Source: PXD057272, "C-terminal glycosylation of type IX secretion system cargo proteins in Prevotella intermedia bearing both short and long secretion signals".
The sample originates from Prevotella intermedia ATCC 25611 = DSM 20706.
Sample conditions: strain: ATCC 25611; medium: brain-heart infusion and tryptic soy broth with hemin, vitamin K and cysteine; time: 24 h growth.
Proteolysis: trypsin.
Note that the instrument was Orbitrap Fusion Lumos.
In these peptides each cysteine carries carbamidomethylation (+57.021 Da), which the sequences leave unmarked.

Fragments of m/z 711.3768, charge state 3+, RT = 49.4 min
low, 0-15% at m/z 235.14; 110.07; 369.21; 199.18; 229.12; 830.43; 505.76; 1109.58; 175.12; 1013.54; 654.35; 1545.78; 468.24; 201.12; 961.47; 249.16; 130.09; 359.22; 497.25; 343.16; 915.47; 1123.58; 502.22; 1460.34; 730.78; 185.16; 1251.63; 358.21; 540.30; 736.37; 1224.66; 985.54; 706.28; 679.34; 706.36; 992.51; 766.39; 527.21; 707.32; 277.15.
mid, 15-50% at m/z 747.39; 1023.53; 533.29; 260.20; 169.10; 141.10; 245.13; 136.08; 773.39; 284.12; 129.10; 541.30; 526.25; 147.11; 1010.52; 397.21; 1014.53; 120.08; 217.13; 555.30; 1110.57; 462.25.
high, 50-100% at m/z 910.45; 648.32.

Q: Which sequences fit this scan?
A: PADIEKLDQVLYVDASDLK (0.99)

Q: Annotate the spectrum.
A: 910.45 y(8)+ | 648.32 y(6)+ | 747.39 y(7)+ | 1023.53 y(9)+ | 533.29 y(5)+ | 260.20 y(2)+ | 169.10 b(2)+ | 141.10 a(2)+ | 136.08 immonium Y | 284.12 b(3)+ | 129.10 y(1)-H2O+ | 526.25 b(5)+ | 147.11 y(1)+ | 1010.52 b(9)+ | 397.21 b(4)+ | 555.30 b(10)++ | 462.25 y(4)+ | 369.21 a(4)+ | 229.12 DI internal | 505.76 b(9)++ | 1109.58 b(10)+ | 654.35 b(6)+ | 201.12 DI-CO internal | 249.16 LY-CO internal | 130.09 y(1)-NH3+ | 497.25 b(9)-NH3++ | 343.16 DQV internal | 992.51 b(9)-H2O+ | 277.15 LY internal

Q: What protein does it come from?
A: Uncharacterized protein (CUB97_05670, A0A2M8M971), residues 823 to 841 (other genes whose proteins hold it: 1).

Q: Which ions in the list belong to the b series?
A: b2, b3, b4, b5, b6, b9 and b10.

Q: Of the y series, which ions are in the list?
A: y1, y2, y4, y5, y6, y7, y8 and y9.